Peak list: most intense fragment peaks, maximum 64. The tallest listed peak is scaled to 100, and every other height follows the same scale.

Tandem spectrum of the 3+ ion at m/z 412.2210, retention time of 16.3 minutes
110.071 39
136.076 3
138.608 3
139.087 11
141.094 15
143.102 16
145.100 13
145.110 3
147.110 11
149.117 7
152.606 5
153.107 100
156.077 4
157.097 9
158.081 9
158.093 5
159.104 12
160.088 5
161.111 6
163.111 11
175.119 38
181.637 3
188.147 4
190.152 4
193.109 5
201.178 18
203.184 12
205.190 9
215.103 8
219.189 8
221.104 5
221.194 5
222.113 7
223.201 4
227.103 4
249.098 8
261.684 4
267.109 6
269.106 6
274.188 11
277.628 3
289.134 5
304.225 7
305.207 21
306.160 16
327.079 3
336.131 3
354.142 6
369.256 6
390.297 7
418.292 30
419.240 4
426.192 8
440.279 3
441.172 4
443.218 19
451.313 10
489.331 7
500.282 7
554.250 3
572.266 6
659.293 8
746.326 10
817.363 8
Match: [+304.2054]-IASSEHMR
P(correct): 99%
Formula: C44[13C]7H87N16[15N]O16S
Calculated mass: 1233.6443 Da
Identified fragments: Imm-H 110.071; y1 175.119; b1 418.292; y3 443.218; y2 306.160; y6 746.326; y5 659.293; y3-NH3 426.192; y7 817.363; y3²⁺ 222.113; b2 489.331; int SEH 354.142; y4 572.266; y1-NH3 158.093; y2-NH3 289.134; int SSEH 441.172; int SEH-H2O 336.131; y4-H2O²⁺ 277.628; y4-H2O 554.250

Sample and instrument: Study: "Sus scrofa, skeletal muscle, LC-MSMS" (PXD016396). Taxonomy: Sus scrofa domesticus. Recorded for this sample: run type: fraction series; strain: Duroc x Landrace x Large White crossbred; material: longissimus dorsi skeletal muscle; multiplexed diets: control (1.31% lysine), lysine deficiency (0.83% lysine), lysine rescue, pooled reference; fraction: 12. Digestion protease: trypsin. Instrument: Orbitrap Fusion; fragmentation: HCD.